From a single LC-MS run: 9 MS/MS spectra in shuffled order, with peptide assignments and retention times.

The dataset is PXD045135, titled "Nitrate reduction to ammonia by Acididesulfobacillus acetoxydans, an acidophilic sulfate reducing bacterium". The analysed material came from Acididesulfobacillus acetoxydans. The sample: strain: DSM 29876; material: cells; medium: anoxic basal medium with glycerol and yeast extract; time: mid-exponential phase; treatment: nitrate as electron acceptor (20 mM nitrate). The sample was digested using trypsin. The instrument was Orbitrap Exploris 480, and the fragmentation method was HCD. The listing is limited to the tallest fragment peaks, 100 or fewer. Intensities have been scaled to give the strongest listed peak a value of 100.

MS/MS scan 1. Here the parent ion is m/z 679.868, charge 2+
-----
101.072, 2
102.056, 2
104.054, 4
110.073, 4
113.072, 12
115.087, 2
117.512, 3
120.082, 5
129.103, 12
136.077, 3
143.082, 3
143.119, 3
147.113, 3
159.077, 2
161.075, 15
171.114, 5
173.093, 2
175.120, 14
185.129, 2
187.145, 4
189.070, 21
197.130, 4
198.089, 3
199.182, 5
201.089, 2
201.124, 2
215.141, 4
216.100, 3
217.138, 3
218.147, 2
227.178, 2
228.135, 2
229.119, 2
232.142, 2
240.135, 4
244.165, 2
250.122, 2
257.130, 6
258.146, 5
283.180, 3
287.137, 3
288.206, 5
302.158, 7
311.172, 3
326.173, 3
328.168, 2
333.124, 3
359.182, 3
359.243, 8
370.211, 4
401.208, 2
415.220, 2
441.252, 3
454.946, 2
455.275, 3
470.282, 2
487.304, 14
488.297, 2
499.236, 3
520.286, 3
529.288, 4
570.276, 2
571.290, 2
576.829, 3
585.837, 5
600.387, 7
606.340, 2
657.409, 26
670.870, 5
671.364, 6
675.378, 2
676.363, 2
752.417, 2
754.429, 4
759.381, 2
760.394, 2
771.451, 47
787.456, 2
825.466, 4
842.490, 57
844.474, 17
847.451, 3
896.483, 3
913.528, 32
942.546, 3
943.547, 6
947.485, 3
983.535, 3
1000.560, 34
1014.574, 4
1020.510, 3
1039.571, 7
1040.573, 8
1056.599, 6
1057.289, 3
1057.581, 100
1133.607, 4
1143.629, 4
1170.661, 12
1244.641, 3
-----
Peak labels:
175.120,y1 +R
288.206,y2 +L
359.243,y3 +A
487.304,y4 +Q
600.387,y5 +L
657.409,y6 +G
771.451,y7 +N
842.490,y8 +A
913.528,y9 +A
1000.560,y10 +S
1057.581,y11 +G
1170.661,y12 +I
585.837,y12^2+
189.070,b2 +GM
302.158,b3 +I
754.429,y7-17
825.466,y8-17
983.535,y10-17
1039.571,y11-18
520.286,y11-18^2+
576.829,y12-18^2+
499.236,b6-18
570.276,b7-18
161.075,a2
670.870,prec-18^2+
115.087,int. AA-28
143.082,int. AA
143.119,int. IG-28
159.077,int. SA
171.114,int. IG
185.129,int. AL
198.089,int. GSA-18
216.100,int. GSA
240.135,int. IGS-18
258.146,int. IGS
287.137,int. GSAA
370.211,int. GLQA
101.072,immonium Q
104.054,immonium M
1040.573,y11-18 iso1
ID: GMIGSAANGLQALR (0.99)
Eluted at 26.1 min

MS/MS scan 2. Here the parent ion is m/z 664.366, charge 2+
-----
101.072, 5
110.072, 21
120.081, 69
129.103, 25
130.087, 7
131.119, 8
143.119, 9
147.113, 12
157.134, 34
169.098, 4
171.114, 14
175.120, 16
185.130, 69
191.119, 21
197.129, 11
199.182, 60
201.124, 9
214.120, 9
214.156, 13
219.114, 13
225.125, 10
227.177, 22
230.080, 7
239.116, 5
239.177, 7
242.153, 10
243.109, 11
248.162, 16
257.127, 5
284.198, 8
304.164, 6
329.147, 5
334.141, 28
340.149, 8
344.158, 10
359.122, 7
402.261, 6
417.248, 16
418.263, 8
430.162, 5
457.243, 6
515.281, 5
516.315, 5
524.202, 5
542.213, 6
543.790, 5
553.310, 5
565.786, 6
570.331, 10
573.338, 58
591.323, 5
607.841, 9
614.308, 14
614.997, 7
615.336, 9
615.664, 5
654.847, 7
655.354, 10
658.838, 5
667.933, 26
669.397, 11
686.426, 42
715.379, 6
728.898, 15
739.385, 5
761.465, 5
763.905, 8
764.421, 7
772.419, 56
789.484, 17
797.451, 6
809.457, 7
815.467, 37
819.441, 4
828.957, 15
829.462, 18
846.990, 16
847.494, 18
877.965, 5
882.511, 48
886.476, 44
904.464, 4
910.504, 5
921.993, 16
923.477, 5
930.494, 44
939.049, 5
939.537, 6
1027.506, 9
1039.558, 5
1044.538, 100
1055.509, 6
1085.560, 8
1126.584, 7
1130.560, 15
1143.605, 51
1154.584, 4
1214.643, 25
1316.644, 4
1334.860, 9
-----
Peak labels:
175.120,y1 +R
304.164,y2 +E
417.248,y3 +L
516.315,y4 +V
573.338,y5 +G
686.426,y6 +L
815.467,y7 +E
930.494,y8 +D
1044.538,y9 +N
1143.605,y10 +V
1214.643,y11 +A
185.130,b2 +IA
284.198,b3 +V
669.397,y6-17
797.451,y7-18
1027.506,y9-17
1126.584,y10-17
157.134,a2
329.147,int. VND
359.122,int. NDE
ID: IAVNDELGVLER (0.99)
Looks chimeric with: QLDSDVVLLTHS/2 at m/z 663.85, with b2 242.153, y2 243.109, y3 344.158, y4 457.243, y5 570.331, y10 1085.560
Eluted at 27.4 min

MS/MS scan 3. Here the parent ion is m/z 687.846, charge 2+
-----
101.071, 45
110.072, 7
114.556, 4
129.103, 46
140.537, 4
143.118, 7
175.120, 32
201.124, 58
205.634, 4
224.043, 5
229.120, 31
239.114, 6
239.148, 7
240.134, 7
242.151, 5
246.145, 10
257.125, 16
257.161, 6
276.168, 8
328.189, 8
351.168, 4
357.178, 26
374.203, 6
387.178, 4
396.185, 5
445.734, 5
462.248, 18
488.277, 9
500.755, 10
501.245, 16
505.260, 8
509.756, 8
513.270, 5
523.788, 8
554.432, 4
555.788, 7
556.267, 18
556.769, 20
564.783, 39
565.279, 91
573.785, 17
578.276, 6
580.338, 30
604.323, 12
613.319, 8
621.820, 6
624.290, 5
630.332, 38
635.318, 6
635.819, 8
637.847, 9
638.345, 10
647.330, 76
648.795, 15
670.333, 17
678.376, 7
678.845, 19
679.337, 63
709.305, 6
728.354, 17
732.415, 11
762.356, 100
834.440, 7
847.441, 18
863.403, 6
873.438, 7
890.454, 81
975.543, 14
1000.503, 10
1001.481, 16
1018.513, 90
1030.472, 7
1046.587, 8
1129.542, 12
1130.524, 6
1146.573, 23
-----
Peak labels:
175.120,y1 +R
276.168,y2 +T
462.248,y3 +W
647.330,y5 +GQ
762.356,y6 +D
890.454,y7 +K
445.734,y7^2+
1018.513,y8 +Q
509.756,y8^2+
1146.573,y9 +Q
573.785,y9^2+
630.332,y10^2+ +L
229.120,b2 +DL
357.178,b3 +Q
728.354,b6 +QKD
1000.503,y8-18
1001.481,y8-17
500.755,y8-18^2+
501.245,y8-17^2+
1129.542,y9-17
564.783,y9-18^2+
565.279,y9-17^2+
621.820,y10-17^2+
201.124,a2
678.845,prec-18^2+
679.337,prec-17^2+
242.151,int. LQ
257.125,int. QQ
257.161,int. QK
101.071,immonium Q
ID: DLQQKDGQWTR (0.99)
Eluted at 10.7 min

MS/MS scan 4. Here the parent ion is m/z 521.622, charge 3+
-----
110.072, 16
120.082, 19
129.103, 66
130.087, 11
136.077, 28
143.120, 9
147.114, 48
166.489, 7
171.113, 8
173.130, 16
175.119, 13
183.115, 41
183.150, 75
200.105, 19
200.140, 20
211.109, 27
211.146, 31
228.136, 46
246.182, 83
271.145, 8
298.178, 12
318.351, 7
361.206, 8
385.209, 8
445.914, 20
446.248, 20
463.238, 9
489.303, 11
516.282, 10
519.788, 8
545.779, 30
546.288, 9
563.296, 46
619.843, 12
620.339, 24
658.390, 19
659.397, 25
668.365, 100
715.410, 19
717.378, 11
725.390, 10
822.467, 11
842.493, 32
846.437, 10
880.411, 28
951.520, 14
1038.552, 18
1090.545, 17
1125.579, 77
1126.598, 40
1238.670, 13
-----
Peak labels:
147.114,y1 +K
246.182,y2 +V
361.206,y3 +D
489.303,y4 +K
659.397,y6 +GL
822.467,y7 +Y
951.520,y8 +E
1038.552,y9 +S
519.788,y9^2+
1125.579,y10 +S
563.296,y10^2+
1238.670,y11 +L
619.843,y11^2+
668.365,y12^2+ +P
445.914,y12^3+
725.390,y13^2+ +N
228.136,b2 +IN
129.103,y1-18
130.087,y1-17
211.109,b2-17
200.140,a2
143.120,int. GL-28
171.113,int. GL
183.150,int. PL-28
211.146,int. PL
298.178,int. PLS
385.209,int. PLSS
136.077,immonium Y
446.248,y12^3+ iso1
ID: INPLSSEYGLKDVK (0.99)
Eluted at 22.0 min

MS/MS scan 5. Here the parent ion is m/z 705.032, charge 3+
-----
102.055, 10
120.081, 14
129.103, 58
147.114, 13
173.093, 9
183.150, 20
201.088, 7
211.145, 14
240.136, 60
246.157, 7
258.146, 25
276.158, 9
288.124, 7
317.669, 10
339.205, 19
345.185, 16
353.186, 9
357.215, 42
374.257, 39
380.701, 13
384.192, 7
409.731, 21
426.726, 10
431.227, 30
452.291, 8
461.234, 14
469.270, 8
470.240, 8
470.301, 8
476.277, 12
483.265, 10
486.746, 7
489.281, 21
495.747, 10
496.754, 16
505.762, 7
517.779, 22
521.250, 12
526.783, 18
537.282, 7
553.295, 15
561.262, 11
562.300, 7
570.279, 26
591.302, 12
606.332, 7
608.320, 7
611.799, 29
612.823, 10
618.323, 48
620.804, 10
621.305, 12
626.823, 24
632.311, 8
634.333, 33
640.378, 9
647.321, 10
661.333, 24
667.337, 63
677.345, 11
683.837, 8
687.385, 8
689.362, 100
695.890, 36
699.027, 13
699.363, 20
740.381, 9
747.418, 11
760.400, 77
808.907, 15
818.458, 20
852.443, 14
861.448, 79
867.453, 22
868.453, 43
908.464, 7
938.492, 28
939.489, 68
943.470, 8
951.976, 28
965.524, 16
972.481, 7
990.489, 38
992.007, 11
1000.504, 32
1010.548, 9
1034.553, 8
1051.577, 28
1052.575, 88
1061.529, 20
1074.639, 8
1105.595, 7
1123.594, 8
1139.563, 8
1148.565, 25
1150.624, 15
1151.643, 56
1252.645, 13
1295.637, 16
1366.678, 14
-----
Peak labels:
147.114,y1 +K
374.257,y3 +AR
489.281,y4 +D
618.323,y5 +E
689.362,y6 +A
345.185,y6^2+
760.400,y7 +A
380.701,y7^2+
861.448,y8 +T
431.227,y8^2+
990.489,y9 +E
495.747,y9^2+
1061.529,y10 +A
1148.565,y11 +S
1295.637,y12 +F
1366.678,y13 +A
683.837,y13^2+
740.381,y14^2+ +L
808.907,y15^2+ +H
908.464,y17^2+ +AQ
951.976,y18^2+ +S
1000.504,y19^2+ +P
667.337,y19^3+
211.145,b2 +IP
634.333,b6
317.669,b6^2+
747.418,b7 +L
818.458,b8 +A
409.731,b8^2+
965.524,b9 +F
483.265,b9^2+
526.783,b10^2+ +S
1123.594,b11 +A
562.300,b11^2+
1252.645,b12 +E
626.823,b12^2+
677.345,b13^2+ +T
129.103,y1-18
972.481,y9-18
486.746,y9-18^2+
943.470,y18-17^2+
1034.553,b10-18
517.779,b10-18^2+
1105.595,b11-18
553.295,b11-18^2+
183.150,a2
699.027,prec-18^3+
699.363,prec-17^3+
173.093,int. TA
201.088,int. AE
384.192,int. PSAQ
521.250,int. PSAQH
102.055,immonium E
120.081,immonium F
ID: IPSAQHLAFSAETAAEDARK (0.99)
Looks chimeric with: EKVLAYLDTVEK/2 at m/z 704.39, with b2 258.146, y2 276.158, b3 357.215, b4 470.301, y4 476.277, y5 591.302, y7 867.453, y8 938.492, y9 1051.577
Eluted at 24.3 min

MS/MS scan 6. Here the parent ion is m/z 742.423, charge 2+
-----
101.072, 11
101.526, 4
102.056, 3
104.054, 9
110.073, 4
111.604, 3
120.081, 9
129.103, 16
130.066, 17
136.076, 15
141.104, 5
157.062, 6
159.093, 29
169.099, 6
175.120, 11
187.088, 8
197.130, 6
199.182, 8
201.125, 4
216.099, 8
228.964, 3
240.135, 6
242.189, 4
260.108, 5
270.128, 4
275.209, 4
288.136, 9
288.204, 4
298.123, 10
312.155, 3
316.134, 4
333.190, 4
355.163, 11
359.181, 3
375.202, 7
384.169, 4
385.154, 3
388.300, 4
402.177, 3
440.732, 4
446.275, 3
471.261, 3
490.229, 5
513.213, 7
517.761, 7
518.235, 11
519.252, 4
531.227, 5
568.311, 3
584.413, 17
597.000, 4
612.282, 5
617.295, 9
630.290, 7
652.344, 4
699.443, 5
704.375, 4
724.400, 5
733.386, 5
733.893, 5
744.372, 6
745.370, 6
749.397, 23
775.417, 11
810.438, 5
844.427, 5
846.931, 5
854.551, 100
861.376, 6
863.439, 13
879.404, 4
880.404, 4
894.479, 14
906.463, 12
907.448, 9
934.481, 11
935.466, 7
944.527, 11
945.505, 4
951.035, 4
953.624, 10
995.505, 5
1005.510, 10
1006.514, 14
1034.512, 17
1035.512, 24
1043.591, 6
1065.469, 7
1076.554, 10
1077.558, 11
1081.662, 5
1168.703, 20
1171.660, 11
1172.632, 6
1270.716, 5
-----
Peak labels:
175.120,y1 +R
333.190,y3 +SA
446.275,y4 +L
854.551,y8
953.624,y9 +V
1081.662,y10 +Q
1168.703,y11 +S
316.134,b2 +EW
531.227,b4 +SQ
630.290,b5 +V
298.123,b2-18
385.154,b3-18
513.213,b4-18
612.282,b5-18
102.056,a1
288.136,a2
733.893,prec-17^2+
384.169,int. WSQ-18
402.177,int. WSQ
101.072,immonium Q
159.093,immonium W
ID: EWSQVPVVILSAR (0.99)
Looks chimeric with: NKEQDYTWIPAADYVQVMNDPVLKK/4 at m/z 742.13, with y2 275.209, y5 584.413, y6 699.443, y8 944.527, b8 1065.469, y10 1171.660
Eluted at 34.0 min

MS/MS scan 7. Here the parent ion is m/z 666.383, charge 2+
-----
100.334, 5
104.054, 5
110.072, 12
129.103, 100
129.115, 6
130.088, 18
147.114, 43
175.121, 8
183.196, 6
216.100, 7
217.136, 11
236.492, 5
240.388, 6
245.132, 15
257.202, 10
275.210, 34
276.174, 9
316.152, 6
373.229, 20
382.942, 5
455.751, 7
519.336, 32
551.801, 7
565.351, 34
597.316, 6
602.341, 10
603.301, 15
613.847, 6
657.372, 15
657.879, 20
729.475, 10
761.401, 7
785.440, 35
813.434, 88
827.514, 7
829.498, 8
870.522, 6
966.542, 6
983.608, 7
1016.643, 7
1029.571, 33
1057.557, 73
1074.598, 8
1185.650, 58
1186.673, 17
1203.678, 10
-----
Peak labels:
147.114,y1 +K
275.210,y2 +K
519.336,y4 +PF
729.475,y6 +PI
565.351,y9^2+ +IMR
316.152,b3 +SDI
603.301,b5 +MR
813.434,b7 +PI
455.751,b8^2+ +P
1057.557,b9 +F
1185.650,b10 +K
129.103,y1-18
130.088,y1-17
257.202,y2-18
785.440,a7
657.372,prec-18^2+
657.879,prec-17^2+
245.132,int. IM
276.174,int. FK
373.229,int. PFK
104.054,immonium M
129.115,immonium R
ID: SDIMRPIPFKK (0.99)
Eluted at 15.8 min

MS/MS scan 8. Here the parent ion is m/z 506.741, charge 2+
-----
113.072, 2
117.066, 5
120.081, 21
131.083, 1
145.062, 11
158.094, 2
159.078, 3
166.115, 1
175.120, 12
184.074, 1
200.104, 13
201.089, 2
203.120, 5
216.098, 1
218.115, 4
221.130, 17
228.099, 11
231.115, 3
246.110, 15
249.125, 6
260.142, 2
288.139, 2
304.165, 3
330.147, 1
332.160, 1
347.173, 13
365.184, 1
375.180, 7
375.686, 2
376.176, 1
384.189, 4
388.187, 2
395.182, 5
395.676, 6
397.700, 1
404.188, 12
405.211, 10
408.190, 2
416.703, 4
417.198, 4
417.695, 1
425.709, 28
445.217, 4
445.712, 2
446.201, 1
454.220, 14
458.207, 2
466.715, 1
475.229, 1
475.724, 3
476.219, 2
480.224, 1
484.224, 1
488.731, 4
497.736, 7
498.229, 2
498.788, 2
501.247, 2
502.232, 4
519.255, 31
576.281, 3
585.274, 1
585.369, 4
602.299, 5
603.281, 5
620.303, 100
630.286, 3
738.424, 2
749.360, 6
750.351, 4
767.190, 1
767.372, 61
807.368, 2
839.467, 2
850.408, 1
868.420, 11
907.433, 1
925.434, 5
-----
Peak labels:
175.120,y1 +R
304.165,y2 +E
405.211,y3 +T
519.255,y4 +N
620.303,y5 +T
767.372,y6 +F
384.189,y6^2+
868.420,y7 +T
925.434,y8 +G
145.062,b2 +SG
246.110,b3 +T
158.094,y1-17
388.187,y3-17
501.247,y4-18
502.232,y4-17
603.281,y5-17
749.360,y6-18
750.351,y6-17
375.180,y6-18^2+
850.408,y7-18
425.709,y7-18^2+
907.433,y8-18
454.220,y8-18^2+
228.099,b3-18
476.219,b5-18
117.066,a2
218.115,a3
497.736,prec-18^2+
498.229,prec-17^2+
131.083,int. GT-28
159.078,int. GT
216.098,int. TN
221.130,int. TF-28
231.115,int. TF-18
249.125,int. TF
120.081,immonium F
ID: SGTFTNTER (0.99)
Eluted at 6.8 min

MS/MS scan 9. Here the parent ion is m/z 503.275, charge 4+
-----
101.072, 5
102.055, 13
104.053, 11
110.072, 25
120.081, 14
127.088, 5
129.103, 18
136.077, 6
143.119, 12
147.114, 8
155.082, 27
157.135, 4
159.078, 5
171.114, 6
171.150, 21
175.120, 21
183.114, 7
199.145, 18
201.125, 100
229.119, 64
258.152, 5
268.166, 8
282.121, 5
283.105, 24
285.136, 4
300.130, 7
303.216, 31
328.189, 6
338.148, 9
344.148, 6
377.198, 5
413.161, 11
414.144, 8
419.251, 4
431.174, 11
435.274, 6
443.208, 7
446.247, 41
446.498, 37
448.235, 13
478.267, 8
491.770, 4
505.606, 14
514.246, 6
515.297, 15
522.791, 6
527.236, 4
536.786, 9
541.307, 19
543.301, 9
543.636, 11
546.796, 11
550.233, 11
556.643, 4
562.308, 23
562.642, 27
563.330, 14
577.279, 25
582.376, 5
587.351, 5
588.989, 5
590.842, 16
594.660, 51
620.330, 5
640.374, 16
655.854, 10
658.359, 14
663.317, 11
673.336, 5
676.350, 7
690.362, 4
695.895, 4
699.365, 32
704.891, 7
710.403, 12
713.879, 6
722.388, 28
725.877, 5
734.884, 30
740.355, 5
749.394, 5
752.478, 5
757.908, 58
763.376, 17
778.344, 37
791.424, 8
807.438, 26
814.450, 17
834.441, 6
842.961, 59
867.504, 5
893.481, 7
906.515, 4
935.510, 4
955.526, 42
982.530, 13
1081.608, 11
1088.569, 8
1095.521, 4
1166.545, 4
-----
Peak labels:
175.120,y1 +R
435.274,y3 +FL
563.330,y4 +Q
710.403,y5 +F
1088.569,y9
658.359,y11^2+ +AR
722.388,y12^2+ +Q
757.908,y13^2+ +A
505.606,y13^3+
814.450,y14^2+ +L
543.301,y14^3+
842.961,y15^2+ +G
562.308,y15^3+
594.660,y16^3+ +P
446.247,y16^4+
229.119,b2 +VE
713.879,y12-17^2+
834.441,y15-17^2+
478.267,b5-18
749.394,b8-17
201.125,a2
268.166,int. PGL
282.121,int. GSH
101.072,immonium Q
102.055,immonium E
110.072,immonium H
120.081,immonium F
446.498,y16^4+ iso1
543.636,y14^3+ iso1
562.642,y15^3+ iso1
ID: VEPGLAQARPGSHFQFLR (0.99)
Looks chimeric with: VEVVVDDGIAHVKK/3 at m/z 503.29, with y1 147.114, b3 328.189, y5 582.376, y7 752.478, y8 867.504, y10 1081.608
Eluted at 23.0 min